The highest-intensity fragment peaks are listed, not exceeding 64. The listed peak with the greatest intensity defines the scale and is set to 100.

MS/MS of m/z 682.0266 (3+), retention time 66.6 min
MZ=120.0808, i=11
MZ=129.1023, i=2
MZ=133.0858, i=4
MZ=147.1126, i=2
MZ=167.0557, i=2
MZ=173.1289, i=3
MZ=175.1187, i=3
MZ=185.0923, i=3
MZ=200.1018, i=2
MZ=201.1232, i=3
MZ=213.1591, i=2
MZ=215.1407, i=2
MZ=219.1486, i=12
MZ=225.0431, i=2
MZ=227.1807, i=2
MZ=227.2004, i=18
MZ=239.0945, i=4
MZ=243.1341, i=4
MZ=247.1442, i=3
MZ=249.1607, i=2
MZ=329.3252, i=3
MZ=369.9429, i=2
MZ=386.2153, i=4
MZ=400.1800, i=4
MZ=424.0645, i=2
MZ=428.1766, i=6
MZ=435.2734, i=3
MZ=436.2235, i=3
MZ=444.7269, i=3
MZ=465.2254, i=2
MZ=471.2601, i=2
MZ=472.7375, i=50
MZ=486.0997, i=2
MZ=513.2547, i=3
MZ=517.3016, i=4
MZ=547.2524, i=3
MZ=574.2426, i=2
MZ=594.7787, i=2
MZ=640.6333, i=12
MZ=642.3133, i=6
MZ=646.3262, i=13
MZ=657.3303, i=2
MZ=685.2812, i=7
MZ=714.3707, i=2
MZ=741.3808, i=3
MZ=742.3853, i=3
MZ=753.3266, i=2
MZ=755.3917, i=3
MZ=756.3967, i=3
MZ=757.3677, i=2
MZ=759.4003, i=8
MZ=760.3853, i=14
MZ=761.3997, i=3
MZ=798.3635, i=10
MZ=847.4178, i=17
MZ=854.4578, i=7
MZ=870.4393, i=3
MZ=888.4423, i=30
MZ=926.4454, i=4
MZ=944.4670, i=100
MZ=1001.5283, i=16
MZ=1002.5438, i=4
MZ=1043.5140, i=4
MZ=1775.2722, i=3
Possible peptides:
1) FVGDQVLEIVPSNEEQIK (firm, 99%)
Modifications: none
Molecular formula: C91H146N22O31
Precursor mass error: +2.7 ppm
Protein: Carboxypeptidase A2 (CPA2, P48052)
Precursor neutral mass: 2043.058 Da
Order taken from the database: F1-V2, G3-Q5, N13-E14, E15-I17
Matched peaks: 944.4670 y8; 472.7375 y8++; 888.4423 b8; 847.4178 y7; 1001.5283 b9; 760.3853 y6; 646.3262 b6; 219.1486 a2; 120.0808 imm F; 759.4003 b7; 685.2812 PSNEEQ internal; 428.1766 PSNE internal; 517.3016 y4; 926.4454 y8-H2O; 243.1341 LE internal; 400.1800 VGDQ internal; 870.4393 b8-H2O; 547.2524 b5; 185.0923 PS internal; 247.1442 b2; 742.3853 b7-NH3; 741.3808 b7-H2O; 147.1126 y1; 129.1023 y1-H2O; 213.1591 VL internal; 215.1407 LE-CO internal

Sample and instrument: Taxonomy: Homo sapiens. Ions fragmented via HCD.